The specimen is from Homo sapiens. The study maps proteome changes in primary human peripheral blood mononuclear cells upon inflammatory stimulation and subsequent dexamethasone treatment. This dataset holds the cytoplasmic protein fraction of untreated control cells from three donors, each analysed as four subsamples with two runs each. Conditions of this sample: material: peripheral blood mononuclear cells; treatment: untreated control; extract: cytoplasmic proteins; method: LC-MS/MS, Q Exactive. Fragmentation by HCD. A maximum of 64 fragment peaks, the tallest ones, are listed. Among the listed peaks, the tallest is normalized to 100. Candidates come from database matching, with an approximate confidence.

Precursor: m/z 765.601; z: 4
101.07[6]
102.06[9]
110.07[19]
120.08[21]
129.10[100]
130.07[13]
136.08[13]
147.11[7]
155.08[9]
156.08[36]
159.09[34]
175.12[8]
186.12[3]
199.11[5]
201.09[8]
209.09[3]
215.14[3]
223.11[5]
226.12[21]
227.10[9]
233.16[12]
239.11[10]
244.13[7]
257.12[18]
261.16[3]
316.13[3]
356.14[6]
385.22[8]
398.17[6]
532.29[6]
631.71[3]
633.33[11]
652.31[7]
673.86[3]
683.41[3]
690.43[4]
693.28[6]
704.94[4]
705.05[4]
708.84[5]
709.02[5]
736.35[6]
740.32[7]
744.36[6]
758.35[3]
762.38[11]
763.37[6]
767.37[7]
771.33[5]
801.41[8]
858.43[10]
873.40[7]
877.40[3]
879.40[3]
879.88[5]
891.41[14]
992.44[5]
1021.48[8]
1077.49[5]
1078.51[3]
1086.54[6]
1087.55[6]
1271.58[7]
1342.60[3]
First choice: DGDKPEETQGKAEKDEPGAWEETFKTH (90%)
Explained intensity: 44% | Species: Homo sapiens | Precursor neutral mass: 3058.375 Da | Order not shown by the fragments: D1-E7, T8-E16, P17-A19
Peak annotations: 101.07 Imm-Q; 102.06 Imm-E; 110.07 Imm-H; 120.08 Imm-F; 156.08 y(1); 159.09 Imm-W; 226.12 int PGA; 239.11 y(2)-H2O; 257.12 y(2); 356.14 int PEE; 385.22 y(3); 398.17 b(4)-H2O; 532.29 y(4); 633.33 y(5); 744.36 y(6)-H2O; 762.38 y(6); 771.33 b(7); 873.40 y(7)-H2O; 879.40 b(16)++; 891.41 y(7); 1021.48 y(18)-H2O++; 1077.49 y(8)